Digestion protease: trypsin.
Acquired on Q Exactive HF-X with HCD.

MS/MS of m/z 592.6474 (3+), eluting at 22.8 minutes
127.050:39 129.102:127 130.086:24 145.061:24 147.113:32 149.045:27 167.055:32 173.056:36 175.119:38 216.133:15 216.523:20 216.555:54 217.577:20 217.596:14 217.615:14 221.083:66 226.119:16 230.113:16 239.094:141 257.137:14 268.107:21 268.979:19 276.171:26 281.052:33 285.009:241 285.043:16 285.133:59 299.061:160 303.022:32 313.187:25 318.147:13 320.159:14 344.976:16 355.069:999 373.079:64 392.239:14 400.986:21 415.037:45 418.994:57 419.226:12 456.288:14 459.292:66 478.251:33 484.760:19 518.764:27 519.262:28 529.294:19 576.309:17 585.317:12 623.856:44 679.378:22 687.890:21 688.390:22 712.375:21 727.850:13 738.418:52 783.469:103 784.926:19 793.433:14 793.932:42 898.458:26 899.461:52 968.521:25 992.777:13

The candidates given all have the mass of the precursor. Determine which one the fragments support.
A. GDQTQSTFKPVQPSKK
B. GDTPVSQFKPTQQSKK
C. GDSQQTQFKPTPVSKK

Answer: A
Series b and y, matched ions: 9 for A, 2 for B and 2 for C.

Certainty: near certain
Peak annotations: 129.102 y1-18; 130.086 y1-17; 145.061 a2; 147.113 y1; 173.056 b2; 392.239 y7^2; 456.288 y8^2; 459.292 y4; 623.856 y11^2; 679.378 y12-17^2; 687.890 y12^2; 688.390 y12^2 13C; 738.418 y13^2; 783.469 y7; 793.433 y14-18^2; 793.932 y14-17^2